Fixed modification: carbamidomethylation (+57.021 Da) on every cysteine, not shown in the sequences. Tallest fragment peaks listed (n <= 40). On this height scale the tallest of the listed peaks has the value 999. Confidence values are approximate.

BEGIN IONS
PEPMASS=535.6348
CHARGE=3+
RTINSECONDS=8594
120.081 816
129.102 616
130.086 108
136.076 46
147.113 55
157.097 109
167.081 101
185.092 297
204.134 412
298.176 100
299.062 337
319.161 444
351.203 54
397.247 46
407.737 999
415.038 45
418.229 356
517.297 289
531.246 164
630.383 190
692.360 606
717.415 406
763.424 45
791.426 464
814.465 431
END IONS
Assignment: KYEITGVPSLVVN[+0.9840]GK (confidence 99%)
Modified residues: deamidation on N13
Calculated monoisotopic mass: 1603.8821 Da
Matched intensity: 80%
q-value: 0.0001
Annotated peaks:
* 129.102 = y(1)-H2O
* 130.086 = y(1)-NH3
* 136.076 = imm(Y)
* 147.113 = y(1)
* 157.097 = int(GV)
* 167.081 = int(PS-H2O)
* 185.092 = int(PS)
* 204.134 = y(2)
* 298.176 = int(PSL)
* 319.161 = y(3)
* 407.737 = y(8)++
* 418.229 = y(4)
* 517.297 = y(5)
* 630.383 = y(6)
* 692.360 = b(6)
* 717.415 = y(7)
* 791.426 = b(7)
* 814.465 = y(8)

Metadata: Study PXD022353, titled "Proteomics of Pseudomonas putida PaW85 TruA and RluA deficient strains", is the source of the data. Derived from Pseudomonas putida KT2440. The sample: strain: PaW85 (KT2440 isogenic); material: whole cells; genotype: wild type; medium: M9 glucose + casamino acids; time: mid-log phase. The digest was prepared with trypsin. Acquired on LTQ Orbitrap XL.